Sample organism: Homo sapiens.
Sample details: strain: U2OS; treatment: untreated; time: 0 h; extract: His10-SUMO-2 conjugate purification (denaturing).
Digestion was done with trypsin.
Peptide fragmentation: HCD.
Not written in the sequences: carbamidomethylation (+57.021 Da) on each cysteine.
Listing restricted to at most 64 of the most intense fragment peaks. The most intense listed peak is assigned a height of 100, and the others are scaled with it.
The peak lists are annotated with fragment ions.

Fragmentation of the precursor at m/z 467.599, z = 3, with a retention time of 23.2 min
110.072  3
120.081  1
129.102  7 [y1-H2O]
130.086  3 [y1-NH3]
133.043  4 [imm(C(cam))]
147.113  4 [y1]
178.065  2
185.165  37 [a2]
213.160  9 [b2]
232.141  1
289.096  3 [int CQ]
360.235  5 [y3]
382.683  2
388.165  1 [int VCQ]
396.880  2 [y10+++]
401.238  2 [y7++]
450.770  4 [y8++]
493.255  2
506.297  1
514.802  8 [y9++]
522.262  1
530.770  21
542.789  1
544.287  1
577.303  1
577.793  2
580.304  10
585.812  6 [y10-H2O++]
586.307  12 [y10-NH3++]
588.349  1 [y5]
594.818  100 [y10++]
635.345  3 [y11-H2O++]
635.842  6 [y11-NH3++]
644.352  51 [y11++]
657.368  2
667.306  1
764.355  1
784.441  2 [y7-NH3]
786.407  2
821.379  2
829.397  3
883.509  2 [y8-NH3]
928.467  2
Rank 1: IVCQVGRLDRGK (0.99)
Chemical formula: C58H105N21O17S; Theoretical neutral mass: 1399.7718 Da; Matched intensity: 81%; From protein: Integrin alpha-V (ITGAV, P06756); Organism: Homo sapiens; Precursor neutral mass: 1399.775 Da; Stretches of unproven order: G6-R7, L8-D9, R10-G11